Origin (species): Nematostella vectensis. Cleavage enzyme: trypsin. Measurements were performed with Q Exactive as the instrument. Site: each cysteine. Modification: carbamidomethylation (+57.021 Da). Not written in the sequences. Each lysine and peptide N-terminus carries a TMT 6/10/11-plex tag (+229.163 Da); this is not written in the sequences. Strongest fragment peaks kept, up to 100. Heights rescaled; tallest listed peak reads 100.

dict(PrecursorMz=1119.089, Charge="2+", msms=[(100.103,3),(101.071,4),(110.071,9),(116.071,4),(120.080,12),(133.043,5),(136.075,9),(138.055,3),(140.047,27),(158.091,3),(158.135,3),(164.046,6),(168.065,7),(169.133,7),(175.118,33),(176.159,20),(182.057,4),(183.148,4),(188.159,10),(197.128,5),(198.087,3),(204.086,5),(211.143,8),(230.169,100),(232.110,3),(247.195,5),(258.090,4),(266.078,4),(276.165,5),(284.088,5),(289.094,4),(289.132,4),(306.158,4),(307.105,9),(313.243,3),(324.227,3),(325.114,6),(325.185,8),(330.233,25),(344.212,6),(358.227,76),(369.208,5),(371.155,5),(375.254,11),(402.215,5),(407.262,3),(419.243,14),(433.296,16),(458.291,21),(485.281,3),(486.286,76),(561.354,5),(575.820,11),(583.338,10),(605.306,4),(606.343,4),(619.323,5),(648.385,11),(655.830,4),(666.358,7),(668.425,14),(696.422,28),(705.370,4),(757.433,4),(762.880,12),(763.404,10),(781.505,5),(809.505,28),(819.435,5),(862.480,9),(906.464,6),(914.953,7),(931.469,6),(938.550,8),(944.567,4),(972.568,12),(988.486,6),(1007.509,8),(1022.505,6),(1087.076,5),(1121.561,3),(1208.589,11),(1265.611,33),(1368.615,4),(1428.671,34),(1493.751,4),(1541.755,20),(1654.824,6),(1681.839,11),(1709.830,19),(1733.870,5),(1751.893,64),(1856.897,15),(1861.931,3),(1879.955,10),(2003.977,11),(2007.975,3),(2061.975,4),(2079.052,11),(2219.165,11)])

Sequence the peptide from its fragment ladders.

The precursor has m/z 1119.089 and charge 2+, which gives a neutral mass of 2236.163 Da.

The y ladder begins at 19.018 (water plus a proton) and is read from the C-terminus:
y1 175.118: +156.100 = R
y2 306.158: +131.040 = M
y3 419.243: +113.085 = L/I
y5 619.323: +200.080 = tentatively A + E, order unknown
y7 819.435: +200.112 = tentatively L/I + S, or T + V, order unknown
y8 906.464: +87.029 = S
y9 1007.509: +101.045 = T
y10 1121.561: +114.052 = N
y11 1208.589: +87.028 = S
y12 1265.611: +57.022 = G
y13 1428.671: +163.060 = Y
y14 1541.755: +113.084 = L/I
y16 1751.893: +210.138 = tentatively L/I + P, order unknown
y17 1879.955: +128.062 = Q
From the final y ion to the whole peptide (MH+): 357.22 = Q with the terminal +229.16

Reading from the N-terminal end, the b series starts at a proton (1.007):
b1 358.227: +357.220 = Q with the terminal +229.16
b2 486.286: +128.059 = Q
b3 583.338: +97.052 = P
b4 696.422: +113.084 = L/I
b5 809.505: +113.083 = L/I
b6 972.568: +163.063 = Y

Sequence with mass gaps: QQPLLYGSNTS<gap 200.112><gap 200.080>LMR. Leu and Ile weigh the same, so both are written L.

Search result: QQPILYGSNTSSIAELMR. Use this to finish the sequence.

- SI: calculated 200.116, observed 200.112
- AE: calculated 200.080, observed 200.080
Peptide mass: 2236.172 Da (calculated).

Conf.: 99%
Annotation:
230.169: tag ion
486.286: b2
358.227: b1
1751.893: y16
1428.671: y13
175.118: y1
1265.611: y12
809.505: b5
696.422: b4
330.233: a1
458.291: a2
1541.755: y14
419.243: y3
668.425: a4
972.568: b6
1208.589: y11
1879.955: y17
583.338: b3
136.075: imm. Y
1007.509: y9
211.143: int PI
931.469: y17-H2O^2+
906.464: y8
619.323: y5
1733.870: y16-H2O
819.435: y7
402.215: y3-NH3
781.505: a5
289.132: y2-NH3
944.567: a6
101.071: imm. Q
306.158: y2
183.148: int PI-CO
1121.561: y10
324.227: int PIL
1861.931: y17-H2O
158.091: y1-NH3